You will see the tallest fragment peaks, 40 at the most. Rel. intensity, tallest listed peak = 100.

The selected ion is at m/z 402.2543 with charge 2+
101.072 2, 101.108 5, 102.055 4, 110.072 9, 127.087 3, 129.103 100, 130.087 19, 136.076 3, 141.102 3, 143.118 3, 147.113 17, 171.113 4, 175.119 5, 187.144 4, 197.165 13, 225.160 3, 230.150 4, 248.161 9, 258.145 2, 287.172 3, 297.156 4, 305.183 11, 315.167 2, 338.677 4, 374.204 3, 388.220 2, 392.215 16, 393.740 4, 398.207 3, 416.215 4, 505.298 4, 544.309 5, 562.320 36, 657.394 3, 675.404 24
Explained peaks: {"y1-H2O": 129.10, "y6": 562.32, "y7": 675.40, "y1-NH3": 130.09, "y1": 147.11, "y4": 392.22, "y3": 305.18, "y2": 248.16, "a1": 101.11, "y6-H2O": 544.31, "y2-H2O": 230.15, "y5": 505.30, "parent-NH3^2": 393.74, "int. LG": 171.11, "b7": 657.39, "int. LG-CO": 143.12, "y4-H2O": 374.20, "b2-NH3": 225.16, "y3-H2O": 287.17, "int. GLS": 258.15, "int. GLSG": 315.17}
Candidates:
- KLGLSGTK: 0.99
Modified residues: none
Molecular formula: C35H66N10O11
Explained intensity: 82%
Cleavages seen: 7 of 7
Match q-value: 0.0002
Neutral mass: 802.494 Da

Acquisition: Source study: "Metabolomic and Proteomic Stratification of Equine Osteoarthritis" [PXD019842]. Source species: Equus caballus. The sample: material: synovial fluid; extract: native (no depletion). Enzyme: trypsin. The data come from Q Exactive.